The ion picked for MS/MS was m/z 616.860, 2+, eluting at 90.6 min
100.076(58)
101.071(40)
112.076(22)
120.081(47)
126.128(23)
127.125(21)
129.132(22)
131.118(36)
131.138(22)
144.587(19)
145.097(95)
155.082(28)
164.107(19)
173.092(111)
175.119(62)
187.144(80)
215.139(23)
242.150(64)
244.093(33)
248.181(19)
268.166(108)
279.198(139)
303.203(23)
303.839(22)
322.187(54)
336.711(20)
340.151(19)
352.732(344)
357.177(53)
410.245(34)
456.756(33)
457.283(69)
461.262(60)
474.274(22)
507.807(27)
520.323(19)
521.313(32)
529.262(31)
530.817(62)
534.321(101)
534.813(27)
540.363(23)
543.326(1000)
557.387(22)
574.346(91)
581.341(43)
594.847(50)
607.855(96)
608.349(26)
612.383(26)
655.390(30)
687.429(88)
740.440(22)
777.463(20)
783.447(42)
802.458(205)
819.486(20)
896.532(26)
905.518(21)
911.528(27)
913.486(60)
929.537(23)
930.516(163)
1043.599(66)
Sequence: ATLQDIIRRF, probability 99%
Elemental formula: C55H93N17O15 | Share of listed intensity explained: 52% | Cleavages seen: 7 of 9 | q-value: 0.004
Peak annotations: y2 +RF (322.187), y5^2+ +IIR (352.732), y6 +D (819.486), y6^2+ (410.245), y7^2+ +Q (474.274), y8^2+ +L (530.817), y9^2+ +T (581.341), b2 +AT (173.092), b5 +LQD (529.262), b8 +IIR (911.528), b9^2+ +R (534.321), y3-NH3 (461.262), y4-NH3 (574.346), y5-NH3 (687.429), y6-NH3 (802.458), y7-H2O (929.537), y7-NH3 (930.516), y8-NH3 (1043.599), b2-H2O (155.082), b3-H2O (268.166), a2 (145.097), precursor-H2O^2+ (607.855), precursor-NH3^2+ (608.349), internal TL-CO (187.144), internal TL (215.139), internal LQ (242.150), internal QD (244.093), internal LQD (357.177), Imm-Q (101.071), Imm-F (120.081)

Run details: Material from Homo sapiens was analysed. The study develops a quantitative immunopeptidomics platform that uses heavy isotope-coded peptide MHC standards and TMT multiplexing to measure MHC class I peptide repertoire changes. Melanoma cell lines were treated with the CDK4/6 inhibitor palbociclib (1 or 10 µM, 72 h) or DMSO, with three biological replicates per condition pooled into TMT 6-plex runs; interferon-gamma stimulation was also profiled. Sample conditions: strain: SK-MEL-28; material: cultured cells; extract: MHC class I immunoprecipitated peptides. No protease was added before measurement. Peptides were fragmented with HCD and the spectra were recorded on Q Exactive HF.